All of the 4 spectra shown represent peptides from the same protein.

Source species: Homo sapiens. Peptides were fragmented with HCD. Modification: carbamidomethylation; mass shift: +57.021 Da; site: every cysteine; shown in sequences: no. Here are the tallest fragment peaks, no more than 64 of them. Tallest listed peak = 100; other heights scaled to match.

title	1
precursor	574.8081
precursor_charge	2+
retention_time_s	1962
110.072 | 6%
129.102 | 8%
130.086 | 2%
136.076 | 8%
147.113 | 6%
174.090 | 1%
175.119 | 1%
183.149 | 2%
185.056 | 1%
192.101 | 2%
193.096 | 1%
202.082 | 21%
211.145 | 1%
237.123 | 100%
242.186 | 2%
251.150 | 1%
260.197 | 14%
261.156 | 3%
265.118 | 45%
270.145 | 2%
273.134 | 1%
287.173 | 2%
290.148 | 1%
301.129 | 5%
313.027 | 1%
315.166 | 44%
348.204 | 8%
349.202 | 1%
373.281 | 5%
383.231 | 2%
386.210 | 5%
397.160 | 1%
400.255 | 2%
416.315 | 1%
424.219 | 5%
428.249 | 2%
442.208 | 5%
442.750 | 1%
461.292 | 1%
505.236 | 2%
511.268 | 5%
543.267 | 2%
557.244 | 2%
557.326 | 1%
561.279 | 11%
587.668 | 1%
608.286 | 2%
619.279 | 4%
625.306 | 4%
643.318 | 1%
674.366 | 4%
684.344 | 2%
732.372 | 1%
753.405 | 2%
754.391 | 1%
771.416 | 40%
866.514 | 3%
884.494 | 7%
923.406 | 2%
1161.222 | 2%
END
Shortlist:
1. TYIPLHYNK - almost certain, 99%
Annotation: 110.072 = imm. H, 129.102 = y1-H2O, 130.086 = y1-NH3, 136.076 = imm. Y, 147.113 = y1, 183.149 = int IP-CO, 211.145 = int IP, 237.123 = a2, 251.150 = int LH, 261.156 = y2, 265.118 = b2, 273.134 = int HY-CO, 301.129 = int HY, 348.204 = int PLH, 386.210 = y6 2+, 424.219 = y3, 442.750 = y7 2+, 511.268 = int PLHY, 543.267 = y4-H2O, 561.279 = y4, 625.306 = int PLHYN, 674.366 = y5, 754.391 = y6-NH3, 771.416 = y6, 884.494 = y7

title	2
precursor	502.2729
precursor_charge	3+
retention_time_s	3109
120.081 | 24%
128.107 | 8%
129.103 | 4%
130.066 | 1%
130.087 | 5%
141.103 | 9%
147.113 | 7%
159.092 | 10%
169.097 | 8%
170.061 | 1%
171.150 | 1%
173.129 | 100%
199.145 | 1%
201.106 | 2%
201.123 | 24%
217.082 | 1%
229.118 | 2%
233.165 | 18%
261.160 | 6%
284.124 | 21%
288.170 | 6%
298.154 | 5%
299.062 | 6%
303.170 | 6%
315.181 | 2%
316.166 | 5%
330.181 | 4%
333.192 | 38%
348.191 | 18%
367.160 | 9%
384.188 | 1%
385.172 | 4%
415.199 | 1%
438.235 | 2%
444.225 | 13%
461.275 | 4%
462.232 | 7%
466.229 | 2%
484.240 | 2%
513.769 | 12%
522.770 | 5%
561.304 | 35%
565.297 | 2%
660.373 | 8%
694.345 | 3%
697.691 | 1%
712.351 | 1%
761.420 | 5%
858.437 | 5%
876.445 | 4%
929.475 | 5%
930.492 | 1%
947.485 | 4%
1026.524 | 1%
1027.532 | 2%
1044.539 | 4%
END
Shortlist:
1. SIFLPADTVVEWK - almost certain, 99%
Annotation: 120.081 = imm. F, 129.103 = y1-H2O, 130.087 = y1-NH3, 141.103 = int PA-CO, 147.113 = y1, 159.092 = imm. W, 169.097 = int PA, 171.150 = int VV-CO, 173.129 = a2, 199.145 = int VV, 201.123 = b2, 217.082 = int DT, 229.118 = int VE, 233.165 = int IF-CO, 261.160 = int IF, 284.124 = int PAD, 315.181 = y2-H2O, 316.166 = y2-NH3, 330.181 = b3-H2O, 333.192 = y2, 348.191 = b3, 385.172 = int PADT, 415.199 = int VEW, 444.225 = y3-H2O, 461.275 = b4, 462.232 = y3, 484.240 = int PADTV, 513.769 = y9-H2O 2+, 522.770 = y9 2+, 561.304 = y4, 660.373 = y5, 761.420 = y6, 858.437 = y7-H2O, 876.445 = y7, 929.475 = y8-H2O, 947.485 = y8, 1026.524 = y9-H2O, 1027.532 = y9-H2O iso1, 1044.539 = y9

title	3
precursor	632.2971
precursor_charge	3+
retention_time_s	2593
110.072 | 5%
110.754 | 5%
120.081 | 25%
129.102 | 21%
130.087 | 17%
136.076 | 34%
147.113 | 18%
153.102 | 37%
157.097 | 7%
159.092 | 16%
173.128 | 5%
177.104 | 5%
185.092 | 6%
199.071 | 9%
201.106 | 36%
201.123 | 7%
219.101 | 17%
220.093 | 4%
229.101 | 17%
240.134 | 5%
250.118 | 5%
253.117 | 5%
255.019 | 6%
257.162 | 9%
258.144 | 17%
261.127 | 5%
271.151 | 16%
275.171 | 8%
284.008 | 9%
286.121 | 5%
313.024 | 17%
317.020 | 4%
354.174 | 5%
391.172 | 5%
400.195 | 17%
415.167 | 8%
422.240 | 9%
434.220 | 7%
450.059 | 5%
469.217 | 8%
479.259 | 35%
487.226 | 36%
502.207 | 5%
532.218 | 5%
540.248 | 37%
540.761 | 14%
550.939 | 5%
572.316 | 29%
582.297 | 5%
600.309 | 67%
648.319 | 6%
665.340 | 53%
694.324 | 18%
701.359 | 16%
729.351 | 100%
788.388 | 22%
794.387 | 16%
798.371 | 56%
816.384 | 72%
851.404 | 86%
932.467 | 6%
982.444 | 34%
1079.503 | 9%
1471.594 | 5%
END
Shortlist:
1. RNESLESPMGEWGFQK - almost certain, 99%
Annotation: 120.081 = imm. F, 129.102 = y1-H2O, 130.087 = y1-NH3, 147.113 = y1, 157.097 = int SP-CO, 159.092 = imm. W, 173.128 = int SL-CO, 185.092 = int SP, 201.106 = int PM-CO, 201.123 = int SL, 229.101 = int PM, 240.134 = y4 2+, 257.162 = y2-H2O, 258.144 = y2-NH3, 271.151 = b2, 275.171 = y2, 286.121 = int PMG, 400.195 = b3, 415.167 = int PMGE, 422.240 = y3, 469.217 = b4-H2O, 479.259 = y4, 487.226 = b4, 540.248 = y9 2+, 572.316 = a5, 582.297 = b5-H2O, 600.309 = b5, 648.319 = y5-NH3, 665.340 = y5, 701.359 = a6, 729.351 = b6, 788.388 = a7, 794.387 = y6, 798.371 = b7-H2O, 816.384 = b7, 851.404 = y7, 982.444 = y8, 1079.503 = y9

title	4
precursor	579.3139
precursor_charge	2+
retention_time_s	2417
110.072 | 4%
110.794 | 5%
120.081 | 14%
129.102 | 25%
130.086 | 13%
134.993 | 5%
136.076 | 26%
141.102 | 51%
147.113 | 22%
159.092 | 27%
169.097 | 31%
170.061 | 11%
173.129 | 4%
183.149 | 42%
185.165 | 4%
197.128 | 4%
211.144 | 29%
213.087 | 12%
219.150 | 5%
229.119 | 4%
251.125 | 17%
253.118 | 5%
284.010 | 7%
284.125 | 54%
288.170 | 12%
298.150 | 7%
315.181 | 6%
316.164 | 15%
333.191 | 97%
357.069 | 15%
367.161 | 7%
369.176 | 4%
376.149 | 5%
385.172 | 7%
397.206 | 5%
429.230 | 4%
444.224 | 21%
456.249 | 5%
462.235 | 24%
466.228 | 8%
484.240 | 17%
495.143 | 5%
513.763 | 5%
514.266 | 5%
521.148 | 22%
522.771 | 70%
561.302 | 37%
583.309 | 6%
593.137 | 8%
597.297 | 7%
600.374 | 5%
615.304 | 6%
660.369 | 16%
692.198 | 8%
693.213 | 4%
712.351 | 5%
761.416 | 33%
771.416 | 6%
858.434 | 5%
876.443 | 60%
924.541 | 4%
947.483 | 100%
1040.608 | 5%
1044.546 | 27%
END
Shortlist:
1. LPADTVVEWK - almost certain, 99%
Annotation: 129.102 = y1-H2O, 130.086 = y1-NH3, 141.102 = int PA-CO, 147.113 = y1, 159.092 = imm. W, 169.097 = int PA, 183.149 = a2, 211.144 = b2, 229.119 = int VE, 284.125 = int PAD, 315.181 = y2-H2O, 316.164 = y2-NH3, 333.191 = y2, 385.172 = int PADT, 397.206 = b4, 429.230 = int TVVE, 444.224 = y3-H2O, 462.235 = y3, 484.240 = int PADTV, 513.763 = y9-H2O 2+, 514.266 = int VVEW, 522.771 = y9 2+, 561.302 = y4, 583.309 = int PADTVV, 660.369 = y5, 761.416 = y6, 858.434 = y7-H2O, 876.443 = y7, 947.483 = y8

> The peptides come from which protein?
Starch-binding domain-containing protein 1 (STBD1, O95210).

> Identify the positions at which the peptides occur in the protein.
RNESLESPMGEWGFQK (142-157), TYIPLHYNK (295-303), SIFLPADTVVEWK (310-322), LPADTVVEWK (313-322).

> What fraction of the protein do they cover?
38 of 358 residues, which is 11%.